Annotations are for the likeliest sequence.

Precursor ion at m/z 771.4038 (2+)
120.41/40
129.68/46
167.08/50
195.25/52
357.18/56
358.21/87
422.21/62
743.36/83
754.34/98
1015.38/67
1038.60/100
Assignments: 358.21 y3, 1038.60 y10, 357.18 b4
Rank 1: TPSAM(+15.99)PQLAAVTPNK
ID confidence: toss-up, 60%
Measured neutral mass: 1540.793 Da

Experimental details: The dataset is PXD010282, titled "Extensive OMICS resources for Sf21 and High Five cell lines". Organisms in this study: Spodoptera frugiperda and Trichoplusia ni. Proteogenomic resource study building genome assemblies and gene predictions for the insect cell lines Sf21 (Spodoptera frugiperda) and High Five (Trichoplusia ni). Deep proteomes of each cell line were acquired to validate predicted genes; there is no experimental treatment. Sample details: strain: High Five; material: cells; extract: tryptic peptides, high pH reversed-phase prefractionated; method: MaxQuant Andromeda peak list, HCD FTMS. Digestion enzyme: trypsin. Note that fragments of known charge are reported as if singly charged.